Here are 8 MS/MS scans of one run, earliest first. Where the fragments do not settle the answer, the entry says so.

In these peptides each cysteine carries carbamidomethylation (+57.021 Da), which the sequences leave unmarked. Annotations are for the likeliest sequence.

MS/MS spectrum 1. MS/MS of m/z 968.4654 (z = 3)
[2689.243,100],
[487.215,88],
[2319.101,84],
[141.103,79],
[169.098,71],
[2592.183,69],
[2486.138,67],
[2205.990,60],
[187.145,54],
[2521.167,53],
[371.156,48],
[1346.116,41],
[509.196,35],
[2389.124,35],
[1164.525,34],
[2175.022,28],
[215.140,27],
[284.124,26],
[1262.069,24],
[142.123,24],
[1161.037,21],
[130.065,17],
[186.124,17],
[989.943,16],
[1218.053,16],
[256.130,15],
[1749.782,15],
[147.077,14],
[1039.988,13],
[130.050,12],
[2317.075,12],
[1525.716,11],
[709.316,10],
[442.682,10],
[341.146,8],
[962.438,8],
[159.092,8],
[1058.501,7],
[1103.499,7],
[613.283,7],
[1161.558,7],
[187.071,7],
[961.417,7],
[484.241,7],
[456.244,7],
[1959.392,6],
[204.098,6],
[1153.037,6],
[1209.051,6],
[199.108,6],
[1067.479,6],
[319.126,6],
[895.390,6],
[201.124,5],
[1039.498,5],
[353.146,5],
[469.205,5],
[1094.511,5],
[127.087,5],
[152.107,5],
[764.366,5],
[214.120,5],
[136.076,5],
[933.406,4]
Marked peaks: 147.077 y1 +Q, 204.098 y2 +G, 509.196 y5 +PAD(+21.98), 709.316 y7 +SI, 895.390 y8 +W, 1067.479 y10 +AT, 1164.525 y11 +P, 1749.782 y16, 2205.990 y20, 1103.499 y20²⁺, 2319.101 y21 +I, 2521.167 y23 +SD, 2592.183 y24 +A, 2689.243 y25 +P, 215.140 b2 +IT, 130.050 y1-NH3, 187.071 y2-NH3, 1094.511 y20-H2O²⁺, 1209.051 y22-NH3²⁺, 187.145 a2, 141.103 int. PA-CO, 169.098 int. PA, 199.108 int. TP, 201.124 int. SI, 256.130 int. PAS, 341.146 int. NEP, 371.156 int. PASD, 484.241 int. PASDI, 613.283 int. PASDIE, 159.092 imm(W)
Proposed peptides:
1) ITPASDIEVIDREGNEPATWSIPADGQ with a sodium ion in place of a proton (+21.982 Da); the site is not settled, fairly high, 90%
Source protein: Cadherin domain-containing protein (HMPREF9195_00103, A0AA87THL0); Position in protein: 320-346

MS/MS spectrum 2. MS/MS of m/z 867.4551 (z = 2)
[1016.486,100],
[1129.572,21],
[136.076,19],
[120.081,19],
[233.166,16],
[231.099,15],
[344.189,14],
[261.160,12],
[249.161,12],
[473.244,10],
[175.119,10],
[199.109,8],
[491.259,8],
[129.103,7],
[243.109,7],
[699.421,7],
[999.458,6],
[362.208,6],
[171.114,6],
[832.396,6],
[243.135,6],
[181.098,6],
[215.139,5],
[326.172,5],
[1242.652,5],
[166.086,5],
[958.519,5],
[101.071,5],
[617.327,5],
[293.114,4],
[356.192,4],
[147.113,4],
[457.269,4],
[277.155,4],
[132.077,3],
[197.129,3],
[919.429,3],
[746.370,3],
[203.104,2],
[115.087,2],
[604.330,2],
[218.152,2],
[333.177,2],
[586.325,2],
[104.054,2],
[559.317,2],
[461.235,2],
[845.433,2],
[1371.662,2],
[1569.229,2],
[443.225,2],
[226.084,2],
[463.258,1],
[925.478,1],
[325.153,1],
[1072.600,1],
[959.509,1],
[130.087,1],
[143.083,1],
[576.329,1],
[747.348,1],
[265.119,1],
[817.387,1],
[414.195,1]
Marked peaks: 175.119 y1 +R, 832.396 y7, 919.429 y8 +S, 1016.486 y9 +P, 1129.572 y10 +L, 1242.652 y11 +I, 261.160 b2 +FI, 362.208 b3 +T, 604.330 b5 +EI, 999.458 y9-NH3, 473.244 b4-H2O, 586.325 b5-H2O, 233.166 a2, 171.114 int. PT-CO, 181.098 int. PT-H2O, 197.129 int. IT-H2O, 199.109 int. PT, 203.104 int. TE-CO, 215.139 int. IT, 231.099 int. TE, 243.135 int. EI, 457.269 int. ITEI, 120.081 imm(F)
Proposed peptides:
1) FITEILPSPTGCLER with an M+1 precursor, high, 99%
Intensity explained: 64%; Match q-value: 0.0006; Source protein: Elongation factor G (HMPREF9195_01723, A0AA87TE98); Position in protein: 269-283; Residues the ladder does not order: F1-I2, P9-E14

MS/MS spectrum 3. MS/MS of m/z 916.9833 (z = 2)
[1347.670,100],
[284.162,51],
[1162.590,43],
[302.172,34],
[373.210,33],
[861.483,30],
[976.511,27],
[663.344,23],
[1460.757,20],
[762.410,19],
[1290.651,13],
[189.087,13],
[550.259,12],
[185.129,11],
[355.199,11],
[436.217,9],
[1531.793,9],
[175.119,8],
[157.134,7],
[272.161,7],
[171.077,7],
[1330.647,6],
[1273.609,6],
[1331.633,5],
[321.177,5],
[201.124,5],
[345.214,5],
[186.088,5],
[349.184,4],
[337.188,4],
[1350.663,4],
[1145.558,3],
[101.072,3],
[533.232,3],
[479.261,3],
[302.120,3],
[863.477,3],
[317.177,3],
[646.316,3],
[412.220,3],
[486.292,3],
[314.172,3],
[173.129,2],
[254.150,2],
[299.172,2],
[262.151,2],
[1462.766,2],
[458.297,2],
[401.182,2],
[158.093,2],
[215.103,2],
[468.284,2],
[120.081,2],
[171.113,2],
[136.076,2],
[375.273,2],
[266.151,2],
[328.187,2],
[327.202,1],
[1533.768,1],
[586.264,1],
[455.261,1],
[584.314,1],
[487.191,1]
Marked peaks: 175.119 y1 +R, 262.151 y2 +S, 349.184 y3 +S, 436.217 y4 +S, 550.259 y5 +N, 663.344 y6 +L, 762.410 y7 +V, 861.483 y8 +V, 976.511 y9 +D, 1162.590 y10 +W, 1290.651 y11 +Q, 1347.670 y12 +G, 1460.757 y13 +I, 1531.793 y14 +A, 189.087 b2 +TS, 302.172 b3 +L, 373.210 b4 +A, 486.292 b5 +I, 158.093 y1-NH3, 533.232 y5-NH3, 646.316 y6-NH3, 1145.558 y10-NH3, 1330.647 y12-NH3, 171.077 b2-H2O, 284.162 b3-H2O, 355.199 b4-H2O, 468.284 b5-H2O, 345.214 a4, 458.297 a5, 157.134 int. LA-CO, 171.113 int. IG, 173.129 int. SL-CO, 185.129 int. LA, 186.088 int. GQ, 201.124 int. SL, 215.103 int. DV, 254.150 int. SLA-H2O, 272.161 int. SLA, 299.172 int. IGQ, 314.172 int. DVV, 327.202 int. VLN, 401.182 int. WDV, 101.072 imm(Q)
Proposed peptides:
1) TSLAIGQWDVVLNSSSR, medium, 75%

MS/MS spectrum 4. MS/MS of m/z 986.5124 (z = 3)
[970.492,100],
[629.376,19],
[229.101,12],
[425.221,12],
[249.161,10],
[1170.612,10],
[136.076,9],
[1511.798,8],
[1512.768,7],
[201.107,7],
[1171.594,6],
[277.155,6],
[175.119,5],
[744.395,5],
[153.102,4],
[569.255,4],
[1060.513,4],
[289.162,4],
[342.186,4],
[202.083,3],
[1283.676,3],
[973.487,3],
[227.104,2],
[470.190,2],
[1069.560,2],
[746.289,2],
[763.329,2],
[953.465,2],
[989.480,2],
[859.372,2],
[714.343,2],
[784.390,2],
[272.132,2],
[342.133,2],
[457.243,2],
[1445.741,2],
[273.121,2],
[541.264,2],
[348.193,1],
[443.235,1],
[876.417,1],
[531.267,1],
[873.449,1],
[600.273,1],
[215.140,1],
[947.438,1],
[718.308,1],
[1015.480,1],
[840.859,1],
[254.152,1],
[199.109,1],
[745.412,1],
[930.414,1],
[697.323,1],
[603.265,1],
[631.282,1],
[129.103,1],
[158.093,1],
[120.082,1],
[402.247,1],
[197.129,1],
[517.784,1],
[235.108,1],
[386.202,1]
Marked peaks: 175.119 y1 +R, 289.162 y2 +N, 402.247 y3 +I, 629.376 y5 +QV, 744.395 y6 +D, 873.449 y7 +E, 970.492 y8 +P, 1069.560 y9 +V, 1170.612 y10 +T, 1283.676 y11 +L, 1511.798 y13 +PM, 277.155 b2 +IY, 348.193 b3 +A, 763.329 b7, 876.417 b8 +L, 989.480 b9 +L, 1060.513 b10 +A, 1445.741 b14, 158.093 y1-NH3, 272.132 y2-NH3, 953.465 y8-NH3, 631.282 b6-NH3, 746.289 b7-NH3, 859.372 b8-NH3, 249.161 a2, 197.129 int. VP, 199.109 int. PE-CO, 201.107 int. PM-CO, 202.083 int. SN, 215.140 int. LT, 227.104 int. PE, 229.101 int. PM, 235.108 int. YA, 273.121 int. SNA, 342.133 int. PED, 342.186 int. PML, 386.202 int. AISN, 443.235 int. PMLT, 470.190 int. PEDQ, 569.255 int. PEDQV, 136.076 imm(Y)
Proposed peptides:
1) IYANDADLLAISNAPMLTVPEDQVINR with an M+1 precursor, high, 99%
Intensity explained: 82%; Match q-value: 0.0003; Source protein: Chemotaxis protein CheW (HMPREF9195_02115, A0AA87NPI0); Position in protein: 318-344; Residues the ladder does not order: I1-Y2, N4-D7, I11-A14, P15-M16, Q23-V24

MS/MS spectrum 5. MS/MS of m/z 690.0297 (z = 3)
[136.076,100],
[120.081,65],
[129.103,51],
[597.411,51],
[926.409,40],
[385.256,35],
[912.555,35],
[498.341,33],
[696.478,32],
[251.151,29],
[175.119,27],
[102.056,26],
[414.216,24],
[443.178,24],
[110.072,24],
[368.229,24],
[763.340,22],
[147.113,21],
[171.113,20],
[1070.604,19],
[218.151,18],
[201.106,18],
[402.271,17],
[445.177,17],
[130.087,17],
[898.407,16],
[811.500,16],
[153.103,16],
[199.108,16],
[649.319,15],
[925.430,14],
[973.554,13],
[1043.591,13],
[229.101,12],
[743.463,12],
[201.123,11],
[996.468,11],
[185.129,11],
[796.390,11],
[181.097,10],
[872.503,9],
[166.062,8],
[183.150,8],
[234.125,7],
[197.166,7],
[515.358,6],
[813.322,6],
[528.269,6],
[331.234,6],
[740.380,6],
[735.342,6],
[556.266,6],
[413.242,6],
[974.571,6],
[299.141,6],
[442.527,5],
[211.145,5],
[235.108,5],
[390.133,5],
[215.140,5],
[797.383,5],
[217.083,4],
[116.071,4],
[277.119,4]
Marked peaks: 147.113 y1 +K, 218.151 y2 +A, 331.234 y3 +L, 402.271 y4 +A, 515.358 y5 +I, 743.463 y7 +DI, 872.503 y8 +E, 973.554 y9 +T, 1070.604 y10 +P, 649.319 b5, 796.390 b6 +F, 925.430 b7 +E, 996.468 b8 +A, 129.103 y1-H2O, 130.087 y1-NH3, 201.123 y2-NH3, 413.242 int. DIIA, 443.178 int. PTED, 102.056 imm(E), 120.081 imm(F), 136.076 imm(Y)
Proposed peptides:
1) KIEYDFEAPTEDIIALAK with an M+2 precursor, high, 99%
Intensity explained: 42%; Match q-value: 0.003; Source protein: RNA polymerase sigma factor RpoD (rpoD, A0AA87NSL8); Position in protein: 340-357; Residues the ladder does not order: K1-D5, D12-I13
Likely co-fragmented peptide: IHYYEGYPMTDVVLPIR (3+), giving 175.119 y1, 251.151 b2, 385.256 y3, 414.216 b3, 498.341 y4, 597.411 y5, 696.478 y6, 763.340 b6, 811.500 y7, 912.555 y8, 926.409 b7, 1043.591 y9

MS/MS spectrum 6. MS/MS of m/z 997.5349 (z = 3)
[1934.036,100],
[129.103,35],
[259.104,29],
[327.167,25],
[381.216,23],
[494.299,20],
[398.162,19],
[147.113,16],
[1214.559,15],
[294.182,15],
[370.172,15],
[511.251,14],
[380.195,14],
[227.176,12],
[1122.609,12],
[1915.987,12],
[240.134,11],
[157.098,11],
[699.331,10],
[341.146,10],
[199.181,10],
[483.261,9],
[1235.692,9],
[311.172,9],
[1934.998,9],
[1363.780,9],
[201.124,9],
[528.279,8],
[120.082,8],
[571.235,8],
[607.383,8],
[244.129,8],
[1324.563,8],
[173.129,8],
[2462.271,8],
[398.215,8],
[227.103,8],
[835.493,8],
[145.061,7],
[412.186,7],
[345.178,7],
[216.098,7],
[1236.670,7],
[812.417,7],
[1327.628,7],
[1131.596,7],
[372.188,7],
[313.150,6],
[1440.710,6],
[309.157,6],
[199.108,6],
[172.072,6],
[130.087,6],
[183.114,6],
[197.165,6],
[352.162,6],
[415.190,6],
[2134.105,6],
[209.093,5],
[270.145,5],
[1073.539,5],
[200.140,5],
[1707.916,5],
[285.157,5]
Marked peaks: 147.113 y1 +K, 294.182 y2 +F, 381.216 y3 +S, 494.299 y4 +L, 607.383 y5 +I, 835.493 y7 +DI, 1122.609 y10 +TAD, 1235.692 y11 +L, 1363.780 y12 +K, 1707.916 y15 +NTE, 1934.036 y17 +PE, 157.098 b2 +GV, 311.172 b4 +PG, 130.087 y1-NH3, 1915.987 y17-H2O, 129.103 a2, 145.061 int. GS, 172.072 int. GN, 173.129 int. SI-CO, 183.114 int. SI-H2O, 199.108 int. PE-CO, 199.181 int. II-CO, 201.124 int. SI, 209.093 int. PE-H2O, 216.098 int. NT, 227.103 int. PE, 227.176 int. II, 341.146 int. PEN, 345.178 int. GSIS, 370.172 int. PGNT, 571.235 int. PENTE, 699.331 int. PENTEK, 120.082 imm(F)
Proposed peptides:
1) GVPGNTAGSISIPENTEKLTADDIILSFK with an M+3 precursor, high, 98%
Intensity explained: 60%; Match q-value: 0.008; Source protein: Ig-like domain-containing protein (HMPREF9195_00510, A0AA87TFS6); Position in protein: 267-295; Residues the ladder does not order: G1-V2, P3-G4, N5-I12, P13-E14, N15-E17, T20-D22, D23-I24

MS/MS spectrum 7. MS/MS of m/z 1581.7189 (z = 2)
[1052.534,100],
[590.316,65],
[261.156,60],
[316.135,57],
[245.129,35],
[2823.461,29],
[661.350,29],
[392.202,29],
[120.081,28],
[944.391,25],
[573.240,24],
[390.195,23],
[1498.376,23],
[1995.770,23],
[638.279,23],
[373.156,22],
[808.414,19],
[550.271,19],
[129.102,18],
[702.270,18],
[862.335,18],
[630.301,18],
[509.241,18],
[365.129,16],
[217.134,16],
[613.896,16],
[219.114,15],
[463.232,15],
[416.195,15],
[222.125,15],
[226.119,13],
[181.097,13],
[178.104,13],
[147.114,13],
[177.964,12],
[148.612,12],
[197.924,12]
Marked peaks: 147.114 y1 +K, 261.156 y2 +N, 390.195 y3 +E, 590.316 y5 +SI, 661.350 y6 +A, 808.414 y7 +F, 1052.534 y9 +PF, 129.102 y1-H2O, 365.129 int. FGC, 373.156 int. PAM(+15.99)G, 463.232 int. PFFA, 120.081 imm(F)
Proposed peptides:
1) IAFGCPAM(+15.99)GAEELEPDEFEPFFASIENK with an M+1 precursor, fairly high, 90%
Intensity explained: 44%; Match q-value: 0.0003; Source protein: Flavodoxin (HMPREF9195_01031, A0AA87TF87); Position in protein: 52-79; Residues the ladder does not order: I1-E19, P20-F21, S24-I25

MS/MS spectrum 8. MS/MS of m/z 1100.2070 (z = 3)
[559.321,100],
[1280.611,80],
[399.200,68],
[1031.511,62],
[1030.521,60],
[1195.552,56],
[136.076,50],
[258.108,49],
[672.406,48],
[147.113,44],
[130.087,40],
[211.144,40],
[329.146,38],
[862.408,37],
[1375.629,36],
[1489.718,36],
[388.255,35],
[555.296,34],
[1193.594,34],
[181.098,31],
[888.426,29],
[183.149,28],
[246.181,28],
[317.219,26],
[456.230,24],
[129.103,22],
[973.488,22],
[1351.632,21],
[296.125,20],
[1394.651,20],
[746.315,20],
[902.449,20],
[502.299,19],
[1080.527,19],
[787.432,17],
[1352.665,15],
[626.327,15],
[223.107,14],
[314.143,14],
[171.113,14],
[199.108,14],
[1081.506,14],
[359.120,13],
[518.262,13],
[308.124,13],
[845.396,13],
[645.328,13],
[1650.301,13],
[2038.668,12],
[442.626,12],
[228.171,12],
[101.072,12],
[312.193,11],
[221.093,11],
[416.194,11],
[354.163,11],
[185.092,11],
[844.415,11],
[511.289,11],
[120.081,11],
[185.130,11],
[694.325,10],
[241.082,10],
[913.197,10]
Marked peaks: 147.113 y1 +K, 246.181 y2 +V, 317.219 y3 +A, 388.255 y4 +A, 502.299 y5 +N, 559.321 y6 +G, 672.406 y7 +I, 787.432 y8 +D, 902.449 y9 +D, 973.488 y10 +A, 1030.521 y11 +G, 1193.594 y12 +Y, 1280.611 y13 +S, 221.093 b2 +YG, 308.124 b3 +S, 518.262 b5 +PL, 862.408 b8 +MNV, 1080.527 b10 +AF, 1195.552 b11 +N(+0.98), 129.103 y1-H2O, 130.087 y1-NH3, 228.171 y2-H2O, 888.426 y18-NH3²⁺, 746.315 b7-NH3, 845.396 b8-NH3, 1375.629 b13-H2O, 1489.718 b14-NH3, 171.113 int. VA, 181.098 int. PT-H2O, 183.149 int. PL-CO, 185.092 int. SP, 185.130 int. IA, 199.108 int. PT, 211.144 int. PL, 258.108 int. QE, 312.193 int. PTI, 329.146 int. AQE, 359.120 int. GADD, 416.194 int. MNVA, 456.230 int. PLMN, 511.289 int. PTIAQ, 555.296 int. PLMNV, 101.072 imm(Q), 120.081 imm(F), 136.076 imm(Y)
Proposed peptides:
1) YGSPLMNVAFN(+0.98)PTIAQELASYGADDIGNAAVK, fairly high, 85%
Intensity explained: 78%; Source protein: Zn-dependent protease (HMPREF9195_00437, A0AA87NUG7); Position in protein: 285-316; Residues the ladder does not order: Y1-G2, P4-L5, M6-V8, A9-F10, P12-A19

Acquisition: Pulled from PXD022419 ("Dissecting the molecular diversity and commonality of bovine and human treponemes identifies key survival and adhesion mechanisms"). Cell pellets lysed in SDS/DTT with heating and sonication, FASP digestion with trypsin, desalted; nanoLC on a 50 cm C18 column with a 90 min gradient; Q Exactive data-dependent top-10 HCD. The sample: organism: Treponema sp. T19; material: cell pellet. Digestion: trypsin. Mass spectrometer used: Q Exactive.